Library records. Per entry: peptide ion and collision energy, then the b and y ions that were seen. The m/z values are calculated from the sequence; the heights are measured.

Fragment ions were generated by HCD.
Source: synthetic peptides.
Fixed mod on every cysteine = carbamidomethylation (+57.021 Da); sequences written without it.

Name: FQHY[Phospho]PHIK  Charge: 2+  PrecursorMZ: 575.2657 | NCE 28
147.113 -> 270 "y1";
260.197 -> 150 "y2";
276.134 -> 240 "b2";
397.256 -> 70 "y3";
413.193 -> 240 "b3";
437.702 -> 999 "y6^2+";
445.671 -> 420 "b6^2+";
494.309 -> 410 "y4";
502.213 -> 190 "b7^2+";
656.223 -> 200 "b4";
737.338 -> 180 "y5";
874.397 -> 789 "y6";
890.335 -> 260 "b6";
1003.419 -> 70 "b7"

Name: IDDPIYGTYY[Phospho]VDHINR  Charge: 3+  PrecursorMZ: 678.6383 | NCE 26
175.119 -> 80 "y1";
229.118 -> 220 "b2";
289.162 -> 90 "y2";
344.145 -> 250 "b3";
377.204 -> 20 "y6^2+";
402.246 -> 30 "y3";
441.198 -> 140 "b4";
539.305 -> 110 "y4";
554.282 -> 50 "b5";
580.250 -> 100 "y8^2+";
630.774 -> 120 "y9^2+";
654.332 -> 70 "y5";
659.285 -> 689 "y10^2+";
717.345 -> 70 "b6";
740.816 -> 999 "y11^2+";
753.400 -> 70 "y6";
797.359 -> 240 "y12^2+";
845.885 -> 899 "y13^2+";
903.398 -> 370 "y14^2+";
960.912 -> 400 "y15^2+";
996.430 -> 90 "y7";
1159.493 -> 70 "y8";
1260.541 -> 20 "y9";
1317.562 -> 120 "y10";
1480.626 -> 60 "y11"

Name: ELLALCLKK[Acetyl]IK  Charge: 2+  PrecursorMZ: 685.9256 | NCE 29
147.113 -> 749 "y1";
243.134 -> 999 "b2";
260.197 -> 150 "y2";
356.218 -> 480 "b3";
427.255 -> 380 "b4";
430.302 -> 180 "y3";
472.802 -> 160 "y7^2+";
508.320 -> 150 "y8^2+";
558.397 -> 120 "y4";
564.862 -> 639 "y9^2+";
671.481 -> 170 "y5";
831.512 -> 779 "y6";
944.596 -> 719 "y7";
1015.633 -> 809 "y8";
1128.717 -> 190 "y9"

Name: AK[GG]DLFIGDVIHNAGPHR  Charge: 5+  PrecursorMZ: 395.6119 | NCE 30
175.119 -> 250 "y1";
205.119 -> 40 "y3^2+";
215.108 -> 70 "b3^2+";
263.469 -> 30 "y7^3+";
312.178 -> 60 "y2";
314.182 -> 70 "b2";
326.170 -> 30 "y6^2+";
334.186 -> 30 "y9^3+";
372.528 -> 50 "y10^3+";
391.535 -> 80 "y11^3+";
394.699 -> 999 "y7^2+";
409.231 -> 170 "y3";
429.209 -> 350 "b3";
451.241 -> 360 "y8^2+";
466.252 -> 310 "y4";
500.775 -> 220 "y9^2+";
537.289 -> 350 "y5";
542.293 -> 210 "b4";
558.289 -> 130 "y10^2+";
586.800 -> 779 "y11^2+";
643.342 -> 100 "y12^2+";
651.332 -> 959 "y6";
689.362 -> 180 "b5";
788.391 -> 559 "y7";
901.475 -> 100 "y8"

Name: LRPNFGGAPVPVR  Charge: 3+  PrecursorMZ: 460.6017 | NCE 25
175.119 -> 30 "y1";
186.124 -> 20 "y3^2+";
270.192 -> 20 "b2";
284.184 -> 430 "y5^2+";
314.682 -> 30 "b5^2+";
319.703 -> 20 "y6^2+";
343.193 -> 110 "b6^2+";
371.240 -> 430 "y3";
371.703 -> 180 "b7^2+";
407.222 -> 160 "b8^2+";
455.748 -> 30 "b9^2+";
470.309 -> 60 "y4";
481.288 -> 50 "b4";
567.361 -> 999 "y5";
628.357 -> 20 "b5";
638.398 -> 20 "y6";
685.378 -> 40 "b6";
695.420 -> 80 "y7";
742.399 -> 440 "b7";
752.441 -> 30 "y8";
813.437 -> 320 "b8"

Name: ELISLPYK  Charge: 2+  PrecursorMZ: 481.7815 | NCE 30
147.113 -> 80 "y1";
243.134 -> 140 "b2";
310.176 -> 80 "y2";
360.718 -> 40 "y6^2+";
407.229 -> 999 "y3";
520.313 -> 190 "y4";
607.345 -> 789 "y5";
720.429 -> 420 "y6";
833.513 -> 10 "y7"

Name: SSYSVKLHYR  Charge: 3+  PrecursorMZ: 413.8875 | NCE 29
175.071 -> 310 "b2";
175.119 -> 220 "y1";
238.124 -> 80 "y3^2+";
294.666 -> 30 "y4^2+";
338.135 -> 50 "b3";
338.182 -> 340 "y2";
358.714 -> 470 "y5^2+";
408.248 -> 280 "y6^2+";
451.764 -> 999 "y7^2+";
475.241 -> 509 "y3";
533.296 -> 839 "y8^2+";
576.812 -> 290 "y9^2+";
588.325 -> 749 "y4";
716.420 -> 569 "y5";
815.489 -> 160 "y6";
902.521 -> 180 "y7"

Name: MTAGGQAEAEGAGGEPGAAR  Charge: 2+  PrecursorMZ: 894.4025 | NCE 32
175.119 -> 110 "y1";
233.095 -> 90 "b2";
246.156 -> 70 "y2";
304.133 -> 30 "b3";
317.193 -> 30 "y3";
361.154 -> 50 "b4";
374.215 -> 40 "y4";
418.175 -> 40 "b5";
471.267 -> 999 "y5";
486.231 -> 50 "y11^2+";
546.234 -> 90 "b6";
600.310 -> 60 "y6";
617.271 -> 80 "b7";
657.331 -> 130 "y7";
714.353 -> 529 "y8";
746.314 -> 50 "b8";
785.390 -> 200 "y9";
817.351 -> 40 "b9";
842.411 -> 959 "y10";
946.393 -> 20 "b10";
971.454 -> 579 "y11";
1003.415 -> 10 "b11";
1042.491 -> 879 "y12";
1171.534 -> 639 "y13";
1242.571 -> 709 "y14";
1370.630 -> 90 "y15";
1427.651 -> 130 "y16";
1484.672 -> 180 "y17";
1555.710 -> 100 "y18"